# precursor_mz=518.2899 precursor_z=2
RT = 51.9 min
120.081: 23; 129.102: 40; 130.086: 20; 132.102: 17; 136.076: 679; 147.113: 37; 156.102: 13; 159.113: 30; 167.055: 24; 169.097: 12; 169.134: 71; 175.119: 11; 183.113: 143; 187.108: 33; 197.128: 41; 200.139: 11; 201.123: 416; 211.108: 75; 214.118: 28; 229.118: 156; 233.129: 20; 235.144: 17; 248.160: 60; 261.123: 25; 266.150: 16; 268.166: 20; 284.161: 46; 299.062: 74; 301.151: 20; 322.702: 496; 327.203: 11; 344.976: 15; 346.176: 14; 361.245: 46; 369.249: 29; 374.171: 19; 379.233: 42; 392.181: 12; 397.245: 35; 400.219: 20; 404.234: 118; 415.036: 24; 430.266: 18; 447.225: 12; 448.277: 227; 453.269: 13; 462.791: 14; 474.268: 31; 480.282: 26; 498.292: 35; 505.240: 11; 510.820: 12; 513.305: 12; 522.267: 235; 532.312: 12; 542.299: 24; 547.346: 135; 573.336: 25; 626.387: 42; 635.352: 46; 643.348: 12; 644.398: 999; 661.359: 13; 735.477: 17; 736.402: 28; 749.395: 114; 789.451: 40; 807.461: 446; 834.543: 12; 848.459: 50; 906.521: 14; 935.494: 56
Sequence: EVYPVSLTK (very strong)
Modified residues: none; Molecular formula: C48H78N10O15; Mass error: +0.4 ppm; Matched intensity: 76%; Backbone bonds with an ion: 8 of 8; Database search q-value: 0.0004; Source protein: UDP-glucuronosyltransferase 2B4 (UGT2B4, P06133); Residues: 75-83; Protein's organism: Homo sapiens; Neutral mass: 1034.565 Da; Stretches of unproven order: none
Assigned peaks: y1-H2O 129.102; y1-NH3 130.086; immonium Y 136.076; y1 147.113; int PV-CO 169.134; int PV 197.128; a2 201.123; b2-H2O 211.108; b2 229.118; int YP-CO 233.129; y2 248.160; int YP 261.123; int PVS-H2O 266.150; int PVS 284.161; y6++ 322.702; y3 361.245; b3-H2O 374.171; b3 392.181; int PVSL 397.245; y7++ 404.234; y4-H2O 430.266; int YPVS 447.225; y4 448.277; int PVSLT 498.292; y5 547.346; y6-H2O 626.387; y6 644.398; y7-H2O 789.451; y7 807.461; y8 906.521
Probably co-isolated: VSVNIPYSR, 2+, precursor 517.79. Ions: y1 175.119; b2 187.108; b4 400.219; b5 513.305; y4 522.267; y5 635.352; y6 749.395; y7 848.459; y8 935.494

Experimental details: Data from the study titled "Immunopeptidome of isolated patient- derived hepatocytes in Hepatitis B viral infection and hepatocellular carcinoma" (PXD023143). Biological source: Homo sapiens. Note that the peptides were measured with no protease digestion. How were the spectra acquired? On Orbitrap Fusion Lumos, using HCD.